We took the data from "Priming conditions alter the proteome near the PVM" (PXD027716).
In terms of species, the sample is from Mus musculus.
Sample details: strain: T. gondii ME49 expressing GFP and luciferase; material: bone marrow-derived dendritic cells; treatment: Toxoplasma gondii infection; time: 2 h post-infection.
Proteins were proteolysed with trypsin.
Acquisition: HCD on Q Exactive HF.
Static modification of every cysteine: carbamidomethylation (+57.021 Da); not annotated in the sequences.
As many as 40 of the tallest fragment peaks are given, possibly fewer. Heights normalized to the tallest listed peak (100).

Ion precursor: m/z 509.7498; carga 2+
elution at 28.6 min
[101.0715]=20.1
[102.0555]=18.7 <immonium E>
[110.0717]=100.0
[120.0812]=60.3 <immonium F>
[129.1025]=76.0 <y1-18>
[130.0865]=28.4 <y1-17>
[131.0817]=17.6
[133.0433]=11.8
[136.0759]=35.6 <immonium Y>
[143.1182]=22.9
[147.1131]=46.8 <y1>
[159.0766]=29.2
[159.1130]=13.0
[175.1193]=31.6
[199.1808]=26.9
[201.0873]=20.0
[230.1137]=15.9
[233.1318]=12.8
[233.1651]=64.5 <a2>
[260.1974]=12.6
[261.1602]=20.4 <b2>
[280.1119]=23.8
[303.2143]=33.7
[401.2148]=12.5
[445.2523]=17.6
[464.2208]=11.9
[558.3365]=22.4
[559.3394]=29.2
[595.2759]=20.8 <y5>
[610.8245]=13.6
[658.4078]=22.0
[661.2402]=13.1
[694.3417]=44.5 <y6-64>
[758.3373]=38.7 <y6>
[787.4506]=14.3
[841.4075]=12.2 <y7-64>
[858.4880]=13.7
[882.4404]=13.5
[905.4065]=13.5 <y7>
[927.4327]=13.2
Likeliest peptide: IFYAEM(ox)TK, probability 99%
PTMs: oxidation on M6; Precursor mass error: +0.9 ppm; Explained intensity: 45%; Backbone bonds with an ion: 4 of 7; Source protein: Protein mono-ADP-ribosyltransferase PARP9 (Parp9, Q8CAS9); Protein positions: 483-490; Taxon: Mus musculus; Observed mass: 1017.485 Da